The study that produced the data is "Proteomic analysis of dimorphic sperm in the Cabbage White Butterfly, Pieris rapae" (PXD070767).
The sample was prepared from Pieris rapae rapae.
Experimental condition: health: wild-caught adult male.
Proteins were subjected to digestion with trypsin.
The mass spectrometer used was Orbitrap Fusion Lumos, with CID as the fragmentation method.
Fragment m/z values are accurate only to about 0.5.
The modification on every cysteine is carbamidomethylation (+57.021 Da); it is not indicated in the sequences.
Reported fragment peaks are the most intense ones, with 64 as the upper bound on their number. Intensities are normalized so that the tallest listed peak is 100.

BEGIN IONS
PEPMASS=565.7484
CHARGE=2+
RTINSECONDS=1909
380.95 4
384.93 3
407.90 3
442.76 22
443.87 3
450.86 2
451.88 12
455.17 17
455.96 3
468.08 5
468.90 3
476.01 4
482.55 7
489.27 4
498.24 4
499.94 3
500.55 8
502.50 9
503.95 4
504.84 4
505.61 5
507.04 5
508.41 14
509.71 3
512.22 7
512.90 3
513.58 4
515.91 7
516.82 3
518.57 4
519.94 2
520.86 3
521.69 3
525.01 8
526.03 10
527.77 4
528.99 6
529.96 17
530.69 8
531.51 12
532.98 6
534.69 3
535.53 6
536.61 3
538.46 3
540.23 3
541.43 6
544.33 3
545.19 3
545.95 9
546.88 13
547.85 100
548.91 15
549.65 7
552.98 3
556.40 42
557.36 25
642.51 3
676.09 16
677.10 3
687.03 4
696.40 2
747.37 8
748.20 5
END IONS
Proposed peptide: MDHYEPPGGK
Est. probability: 90%
Formula: C49H71N13O16S; Matched intensity: 22%; Bonds covered: 4 of 9; Protein: Uncharacterized protein (PIBRA_LOCUS3672, A0A9P0TEK3); Residues: 210-219; Observed mass: 1129.482 Da; Order not shown by the fragments: M1-D2, P6-K10
Fragment ions: y8^2+ at 442.76 | y5 at 455.17 | b4 at 546.88 | prec-H2O^2+ at 556.40 | b5 at 676.09 | b5 M+1 at 677.10 | y7 at 747.37